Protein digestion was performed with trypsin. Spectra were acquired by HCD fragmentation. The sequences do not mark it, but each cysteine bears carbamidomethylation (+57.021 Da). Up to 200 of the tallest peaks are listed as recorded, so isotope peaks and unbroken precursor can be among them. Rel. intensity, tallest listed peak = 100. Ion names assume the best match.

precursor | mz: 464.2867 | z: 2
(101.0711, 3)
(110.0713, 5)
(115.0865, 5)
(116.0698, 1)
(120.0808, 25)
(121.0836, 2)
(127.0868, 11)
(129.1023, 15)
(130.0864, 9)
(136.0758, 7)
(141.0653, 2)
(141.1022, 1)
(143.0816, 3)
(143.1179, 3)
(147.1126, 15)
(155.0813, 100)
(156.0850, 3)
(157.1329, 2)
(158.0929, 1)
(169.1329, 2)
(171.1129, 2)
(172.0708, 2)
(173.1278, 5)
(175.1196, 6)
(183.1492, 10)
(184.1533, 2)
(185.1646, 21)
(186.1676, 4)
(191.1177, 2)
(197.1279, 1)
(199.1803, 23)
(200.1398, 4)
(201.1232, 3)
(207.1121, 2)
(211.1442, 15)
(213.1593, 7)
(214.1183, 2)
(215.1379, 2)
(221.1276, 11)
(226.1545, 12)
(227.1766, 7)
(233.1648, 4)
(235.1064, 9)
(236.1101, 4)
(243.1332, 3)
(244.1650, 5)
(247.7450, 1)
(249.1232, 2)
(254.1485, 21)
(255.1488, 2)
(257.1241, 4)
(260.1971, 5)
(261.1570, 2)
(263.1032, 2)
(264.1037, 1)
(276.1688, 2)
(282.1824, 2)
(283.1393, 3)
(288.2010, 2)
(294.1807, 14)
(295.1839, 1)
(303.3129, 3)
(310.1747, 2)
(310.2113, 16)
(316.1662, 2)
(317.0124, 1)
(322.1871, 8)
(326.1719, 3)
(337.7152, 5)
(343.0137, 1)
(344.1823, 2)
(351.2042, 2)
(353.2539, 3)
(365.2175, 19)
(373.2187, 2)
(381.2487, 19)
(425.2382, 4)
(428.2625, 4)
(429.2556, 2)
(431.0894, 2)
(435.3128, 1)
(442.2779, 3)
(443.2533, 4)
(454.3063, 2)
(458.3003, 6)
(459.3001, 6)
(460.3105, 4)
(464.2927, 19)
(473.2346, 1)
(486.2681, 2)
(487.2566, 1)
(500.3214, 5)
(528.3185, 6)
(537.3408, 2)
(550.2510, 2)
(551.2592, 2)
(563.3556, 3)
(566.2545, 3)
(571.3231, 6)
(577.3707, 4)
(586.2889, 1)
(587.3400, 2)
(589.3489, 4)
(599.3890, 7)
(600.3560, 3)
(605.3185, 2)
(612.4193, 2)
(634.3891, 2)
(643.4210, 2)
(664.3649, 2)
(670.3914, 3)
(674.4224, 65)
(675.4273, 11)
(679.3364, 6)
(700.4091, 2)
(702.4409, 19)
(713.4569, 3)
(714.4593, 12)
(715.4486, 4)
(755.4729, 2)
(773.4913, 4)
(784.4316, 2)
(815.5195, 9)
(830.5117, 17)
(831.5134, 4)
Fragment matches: 147.1126 = y1 +K | 294.1807 = y2 +F | 365.2175 = y3 +A | 577.3707 = y5 +LV | 674.4224 = y6 +P | 337.7152 = y6^2 | 773.4913 = y7 +V | 830.5117 = y8 +G | 155.0813 = b2 +PG | 254.1485 = b3 +V | 351.2042 = b4 +P | 563.3556 = b6 +LV | 634.3891 = b7 +A | 129.1023 = y1-H2O | 130.0864 = y1-NH3 | 276.1688 = y2-H2O | 127.0868 = a2 | 226.1545 = a3 | 143.1179 = int(VA-CO) | 169.1329 = int(VP-CO) | 171.1129 = int(VA) | 183.1492 = int(PL-CO) | 185.1646 = int(LV-CO) | 197.1279 = int(VP) | 211.1442 = int(PL) | 213.1593 = int(LV) | 310.2113 = int(VPL) | 381.2487 = int(PLVA) | 528.3185 = int(PLVAF) | 120.0808 = imm(F) | 121.0836 = imm(F) M+1 | 156.0850 = b2 M+1 | 184.1533 = int(PL-CO) M+1 | 186.1676 = int(LV-CO) M+1 | 295.1839 = y2 M+1 | 675.4273 = y6 M+1 | 831.5134 = y8 M+1
Rank 1: PGVPLVAFK (firm)
Molecular formula: C46H74N10O10; Precursor mass error: -0.1 ppm; Bonds covered: 7 of 8; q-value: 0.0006; Order taken from the database: L5-V6